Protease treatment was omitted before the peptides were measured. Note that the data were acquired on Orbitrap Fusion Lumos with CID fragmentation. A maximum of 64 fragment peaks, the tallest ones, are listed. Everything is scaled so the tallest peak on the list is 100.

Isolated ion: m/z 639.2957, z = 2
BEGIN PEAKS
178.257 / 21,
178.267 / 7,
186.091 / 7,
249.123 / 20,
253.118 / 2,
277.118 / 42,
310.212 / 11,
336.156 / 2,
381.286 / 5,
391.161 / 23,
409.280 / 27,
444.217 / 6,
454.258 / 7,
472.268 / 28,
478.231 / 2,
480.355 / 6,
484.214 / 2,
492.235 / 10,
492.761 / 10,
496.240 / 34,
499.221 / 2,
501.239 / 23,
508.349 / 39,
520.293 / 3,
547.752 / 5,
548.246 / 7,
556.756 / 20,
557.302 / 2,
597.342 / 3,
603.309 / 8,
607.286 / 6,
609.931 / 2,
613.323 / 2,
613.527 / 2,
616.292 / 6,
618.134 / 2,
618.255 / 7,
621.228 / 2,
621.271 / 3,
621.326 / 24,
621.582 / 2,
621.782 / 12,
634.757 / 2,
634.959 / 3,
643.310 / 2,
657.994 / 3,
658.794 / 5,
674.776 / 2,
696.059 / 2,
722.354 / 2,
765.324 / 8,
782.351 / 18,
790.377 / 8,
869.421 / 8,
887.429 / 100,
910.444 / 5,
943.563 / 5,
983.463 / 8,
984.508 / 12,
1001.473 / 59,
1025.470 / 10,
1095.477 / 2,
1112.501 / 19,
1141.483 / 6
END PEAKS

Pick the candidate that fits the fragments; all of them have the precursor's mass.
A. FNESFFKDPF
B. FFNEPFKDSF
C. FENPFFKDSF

The answer is C. b and y ions matched: 5 for A, 11 for B and 15 for C.

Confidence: 0.99
Annotated peaks:
y7: 887.429
y8: 1001.473
b2: 277.118
y4: 496.240
y8 2+: 501.239
b3: 391.161
a2: 249.123
b9 2+: 556.756
b9: 1112.501
b6: 782.351
y8-H2O 2+: 492.235
b8: 1025.470
y7-H2O: 869.421
b6-NH3: 765.324
y6: 790.377
y8-H2O: 983.463
b5-NH3: 618.255
b9-NH3 2+: 548.246
y7 2+: 444.217
b7: 910.444
b9-H2O 2+: 547.752
PFFK internal: 520.293
y4-H2O: 478.231
y2: 253.118
y5: 643.310
b9-NH3: 1095.477
PFFKDS internal: 722.354